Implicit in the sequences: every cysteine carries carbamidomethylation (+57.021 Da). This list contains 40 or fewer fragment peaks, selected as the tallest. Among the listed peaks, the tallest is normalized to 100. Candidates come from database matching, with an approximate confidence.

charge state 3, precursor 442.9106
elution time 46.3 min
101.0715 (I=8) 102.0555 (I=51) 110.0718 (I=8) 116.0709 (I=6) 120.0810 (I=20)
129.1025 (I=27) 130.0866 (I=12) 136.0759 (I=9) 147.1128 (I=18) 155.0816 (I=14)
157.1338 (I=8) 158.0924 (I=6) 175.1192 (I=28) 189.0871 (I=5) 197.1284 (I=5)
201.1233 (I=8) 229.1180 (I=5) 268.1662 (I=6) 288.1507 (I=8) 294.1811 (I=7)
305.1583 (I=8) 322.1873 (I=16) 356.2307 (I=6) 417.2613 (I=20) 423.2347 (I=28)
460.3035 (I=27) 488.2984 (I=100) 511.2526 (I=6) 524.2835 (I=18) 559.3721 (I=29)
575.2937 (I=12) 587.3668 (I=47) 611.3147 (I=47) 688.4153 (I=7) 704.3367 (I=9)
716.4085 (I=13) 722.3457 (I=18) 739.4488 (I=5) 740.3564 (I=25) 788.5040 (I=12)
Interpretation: RFLAVESTTFR (confidence 99%)
Molecular formula: C60H95N17O17 | Calculated monoisotopic mass: 1325.7092 Da | Bonds covered: 8 of 10 | Protein match: Porin (MXAN_3553, Q1D6H7) | Position in protein: 412-422 | Precursor neutral mass: 1325.710 Da | Residues the ladder does not order: R1-L3
Assigned peaks: 102.0555: Imm-E, 120.0810: Imm-F, 158.0924: y1-NH3, 175.1192: y1, 189.0871: internal ST, 201.1233: internal VE-CO, 229.1180: internal VE, 305.1583: y2-NH3, 322.1873: y2, 417.2613: b3, 423.2347: y3, 460.3035: a4, 488.2984: b4, 524.2835: y4, 559.3721: a5, 587.3668: b5, 611.3147: y5, 688.4153: a6, 716.4085: b6, 722.3457: y6-H2O, 740.3564: y6

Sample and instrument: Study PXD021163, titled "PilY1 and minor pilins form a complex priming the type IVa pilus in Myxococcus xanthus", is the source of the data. Species sampled: Myxococcus xanthus DK 1622. The sample: strain: DK1622 derivative. The sample was digested using trypsin. Measurements were performed with Q Exactive as the instrument.